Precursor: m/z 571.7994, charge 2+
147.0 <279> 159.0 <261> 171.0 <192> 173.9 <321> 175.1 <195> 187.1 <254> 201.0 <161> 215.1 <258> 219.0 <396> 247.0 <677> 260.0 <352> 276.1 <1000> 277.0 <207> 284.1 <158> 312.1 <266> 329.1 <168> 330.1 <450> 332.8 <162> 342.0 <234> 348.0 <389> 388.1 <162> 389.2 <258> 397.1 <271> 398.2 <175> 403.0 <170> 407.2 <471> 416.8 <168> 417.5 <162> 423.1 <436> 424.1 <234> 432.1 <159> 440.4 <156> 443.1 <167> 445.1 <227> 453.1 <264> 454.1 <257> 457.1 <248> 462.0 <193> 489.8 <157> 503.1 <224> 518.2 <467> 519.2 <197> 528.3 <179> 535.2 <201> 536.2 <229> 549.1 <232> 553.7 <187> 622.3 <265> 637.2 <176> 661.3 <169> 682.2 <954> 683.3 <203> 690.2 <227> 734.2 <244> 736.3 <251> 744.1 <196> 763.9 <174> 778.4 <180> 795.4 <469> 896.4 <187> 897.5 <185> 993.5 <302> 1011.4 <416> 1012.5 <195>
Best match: MDTLFQFLK (prob. 0.99)
Elemental formula: C54H83N11O14S; Error: +0.1 ppm; Bond coverage: 8 of 8; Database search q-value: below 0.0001; Measured neutral mass: 1141.584 Da; Residues whose order the peaks leave open: none
Annotated peaks:
- 147.0: y_1+
- 219.0: a_2+
- 247.0: b_2+
- 260.0: y_2+
- 330.1: b_3-H2O+
- 348.0: b_3+
- 389.2: y_3-H2O+
- 407.2: y_3+
- 443.1: b_4-H2O+
- 535.2: y_4+
- 682.2: y_5+
- 683.3: y_5+ iso1
- 736.3: b_6+
- 778.4: y_6-NH3+
- 795.4: y_6+
- 896.4: y_7+
- 1011.4: y_8+
- 1012.5: y_8+ iso1

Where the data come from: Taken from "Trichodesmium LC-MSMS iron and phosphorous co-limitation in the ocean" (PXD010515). The sample was sourced from Trichodesmium erythraeum IMS101. The digest was prepared with trypsin. These spectra were measured on Orbitrap Fusion. Expect fragment mass errors of up to 0.5 m/z.